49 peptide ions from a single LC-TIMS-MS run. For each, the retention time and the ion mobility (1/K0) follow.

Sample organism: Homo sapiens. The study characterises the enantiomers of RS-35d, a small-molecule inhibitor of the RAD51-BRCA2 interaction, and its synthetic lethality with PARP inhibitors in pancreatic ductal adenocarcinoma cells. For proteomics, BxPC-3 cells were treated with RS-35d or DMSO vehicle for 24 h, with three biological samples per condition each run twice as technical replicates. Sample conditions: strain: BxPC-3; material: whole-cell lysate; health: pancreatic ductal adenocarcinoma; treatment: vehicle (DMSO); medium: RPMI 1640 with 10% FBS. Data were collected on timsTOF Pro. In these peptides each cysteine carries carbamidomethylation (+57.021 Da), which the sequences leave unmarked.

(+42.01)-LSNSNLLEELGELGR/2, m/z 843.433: 42.4 min, 1/K0 1.079
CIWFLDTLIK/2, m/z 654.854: 55.3 min, 1/K0 0.918
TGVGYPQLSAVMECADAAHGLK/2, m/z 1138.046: 40.0 min, 1/K0 1.222
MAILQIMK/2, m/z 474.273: 38.1 min, 1/K0 0.800
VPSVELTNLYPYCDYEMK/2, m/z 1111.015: 44.4 min, 1/K0 1.176
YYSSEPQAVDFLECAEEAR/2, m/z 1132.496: 42.7 min, 1/K0 1.193
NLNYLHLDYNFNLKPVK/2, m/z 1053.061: 39.3 min, 1/K0 1.236
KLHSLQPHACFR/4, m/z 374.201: 14.3 min, 1/K0 0.705
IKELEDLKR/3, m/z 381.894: 16.5 min, 1/K0 0.699
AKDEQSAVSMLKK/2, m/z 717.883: 15.8 min, 1/K0 0.972
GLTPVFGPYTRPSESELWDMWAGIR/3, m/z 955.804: 54.5 min, 1/K0 0.979
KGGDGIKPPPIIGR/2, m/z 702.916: 22.1 min, 1/K0 0.949
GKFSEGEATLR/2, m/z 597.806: 16.2 min, 1/K0 0.868
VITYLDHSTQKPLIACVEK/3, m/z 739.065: 29.4 min, 1/K0 0.959
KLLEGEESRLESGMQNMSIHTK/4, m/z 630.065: 29.5 min, 1/K0 0.872
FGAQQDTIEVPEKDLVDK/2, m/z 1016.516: 31.7 min, 1/K0 1.167
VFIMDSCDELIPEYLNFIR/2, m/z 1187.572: 59.9 min, 1/K0 1.232
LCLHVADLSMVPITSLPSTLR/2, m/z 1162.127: 50.1 min, 1/K0 1.272
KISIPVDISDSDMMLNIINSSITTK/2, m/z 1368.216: 54.8 min, 1/K0 1.348
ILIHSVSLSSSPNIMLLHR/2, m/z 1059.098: 38.3 min, 1/K0 1.295
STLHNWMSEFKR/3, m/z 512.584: 27.5 min, 1/K0 0.766
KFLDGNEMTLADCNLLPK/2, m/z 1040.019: 40.8 min, 1/K0 1.188
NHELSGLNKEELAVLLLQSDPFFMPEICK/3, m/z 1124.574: 56.7 min, 1/K0 1.220
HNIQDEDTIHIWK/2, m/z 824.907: 26.4 min, 1/K0 1.029
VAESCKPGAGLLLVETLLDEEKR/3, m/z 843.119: 46.9 min, 1/K0 1.098
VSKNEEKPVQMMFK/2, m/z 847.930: 20.8 min, 1/K0 1.052
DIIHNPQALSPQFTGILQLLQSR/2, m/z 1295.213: 57.3 min, 1/K0 1.320
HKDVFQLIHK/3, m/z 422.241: 20.0 min, 1/K0 0.712
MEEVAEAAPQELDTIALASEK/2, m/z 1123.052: 42.5 min, 1/K0 1.202
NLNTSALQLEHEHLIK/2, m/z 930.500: 29.2 min, 1/K0 1.165
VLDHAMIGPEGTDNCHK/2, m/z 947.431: 19.4 min, 1/K0 1.091
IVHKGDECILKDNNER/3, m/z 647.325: 13.4 min, 1/K0 0.859
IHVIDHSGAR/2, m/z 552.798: 11.5 min, 1/K0 0.864
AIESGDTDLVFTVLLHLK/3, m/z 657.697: 56.3 min, 1/K0 0.904
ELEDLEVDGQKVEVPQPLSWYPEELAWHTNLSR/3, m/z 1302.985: 51.5 min, 1/K0 1.142
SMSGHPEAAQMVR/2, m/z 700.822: 15.8 min, 1/K0 0.935
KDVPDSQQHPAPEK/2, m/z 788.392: 10.8 min, 1/K0 0.986
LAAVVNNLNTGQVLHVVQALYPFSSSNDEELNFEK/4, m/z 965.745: 56.8 min, 1/K0 1.115
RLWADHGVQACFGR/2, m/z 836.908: 24.7 min, 1/K0 1.033
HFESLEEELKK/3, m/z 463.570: 23.1 min, 1/K0 0.744
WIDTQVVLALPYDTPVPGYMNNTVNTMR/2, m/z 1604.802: 55.4 min, 1/K0 1.391
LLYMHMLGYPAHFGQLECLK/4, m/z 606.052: 42.9 min, 1/K0 0.897
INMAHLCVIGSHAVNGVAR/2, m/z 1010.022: 29.4 min, 1/K0 1.203
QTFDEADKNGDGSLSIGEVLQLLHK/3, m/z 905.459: 47.9 min, 1/K0 1.115
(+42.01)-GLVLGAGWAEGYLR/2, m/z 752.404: 44.7 min, 1/K0 1.015
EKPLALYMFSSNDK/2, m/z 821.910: 35.7 min, 1/K0 1.025
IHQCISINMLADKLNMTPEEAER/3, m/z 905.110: 38.5 min, 1/K0 1.014
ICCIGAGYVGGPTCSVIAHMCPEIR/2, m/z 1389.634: 40.5 min, 1/K0 1.309
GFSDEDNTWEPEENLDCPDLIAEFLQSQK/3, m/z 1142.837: 57.8 min, 1/K0 1.037